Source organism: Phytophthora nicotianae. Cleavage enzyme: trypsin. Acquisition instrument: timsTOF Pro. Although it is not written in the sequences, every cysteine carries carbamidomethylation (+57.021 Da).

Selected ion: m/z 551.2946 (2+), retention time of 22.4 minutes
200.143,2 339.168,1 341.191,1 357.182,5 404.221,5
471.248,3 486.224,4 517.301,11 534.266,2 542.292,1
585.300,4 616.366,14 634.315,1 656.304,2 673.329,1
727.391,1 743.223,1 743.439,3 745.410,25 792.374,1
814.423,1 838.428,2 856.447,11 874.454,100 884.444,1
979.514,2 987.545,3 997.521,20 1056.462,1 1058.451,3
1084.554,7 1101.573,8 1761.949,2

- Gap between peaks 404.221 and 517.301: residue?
  Gap: 113.080 | Match: leucine or isoleucine (L/I) | Residue mass: 113.084

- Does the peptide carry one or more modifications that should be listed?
  The answer is no.

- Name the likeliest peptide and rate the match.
    NIEEVIEAGK 0.99

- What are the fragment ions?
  {"y8": 874.454, "y7": 745.410, "y6": 616.366, "y5": 517.301, "y8-H2O": 856.447, "b3": 357.182, "y4": 404.221, "b5": 585.300, "b4": 486.224, "y9": 987.545, "int(IEEV)": 471.248, "a2": 200.143, "precursor-H2O 2+": 542.292, "y7-H2O": 727.391, "b3-H2O": 339.168}

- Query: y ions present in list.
  y4, y5, y6, y7, y8 and y9.

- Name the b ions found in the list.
  b3, b4 and b5.

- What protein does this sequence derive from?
  60S acidic ribosomal protein P2 (AM587_10005082, A0A0W8BUF5), residues 138 to 147; the same sequence is also encoded elsewhere (other genes: 2).

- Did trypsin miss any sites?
  Missed cleavages: none.